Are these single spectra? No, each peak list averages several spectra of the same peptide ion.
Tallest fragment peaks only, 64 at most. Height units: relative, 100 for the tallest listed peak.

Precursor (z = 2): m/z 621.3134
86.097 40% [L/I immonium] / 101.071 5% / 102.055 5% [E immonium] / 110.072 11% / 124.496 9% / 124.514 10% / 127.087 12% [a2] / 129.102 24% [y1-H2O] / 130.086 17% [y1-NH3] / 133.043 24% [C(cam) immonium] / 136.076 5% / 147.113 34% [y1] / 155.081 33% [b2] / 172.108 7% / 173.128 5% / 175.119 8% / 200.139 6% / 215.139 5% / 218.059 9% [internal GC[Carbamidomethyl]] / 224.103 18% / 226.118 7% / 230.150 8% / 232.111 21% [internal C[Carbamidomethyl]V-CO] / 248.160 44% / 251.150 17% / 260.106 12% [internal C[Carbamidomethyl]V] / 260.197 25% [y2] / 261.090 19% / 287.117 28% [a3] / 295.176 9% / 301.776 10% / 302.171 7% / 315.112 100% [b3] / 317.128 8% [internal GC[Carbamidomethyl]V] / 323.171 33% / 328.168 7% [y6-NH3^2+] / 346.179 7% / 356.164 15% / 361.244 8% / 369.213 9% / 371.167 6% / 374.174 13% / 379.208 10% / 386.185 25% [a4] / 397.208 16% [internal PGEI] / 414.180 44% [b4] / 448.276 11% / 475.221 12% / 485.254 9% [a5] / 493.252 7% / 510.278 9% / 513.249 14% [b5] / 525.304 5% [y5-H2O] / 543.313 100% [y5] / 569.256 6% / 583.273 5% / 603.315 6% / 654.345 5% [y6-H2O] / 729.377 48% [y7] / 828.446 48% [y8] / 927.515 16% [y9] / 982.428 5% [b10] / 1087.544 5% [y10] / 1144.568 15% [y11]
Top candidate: PGC[Carbamidomethyl]VVGEPGEIK (prob. 99%)
Modifications: carbamidomethylation on C3

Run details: The analysed material came from Escherichia coli. Precursors were fragmented using HCD.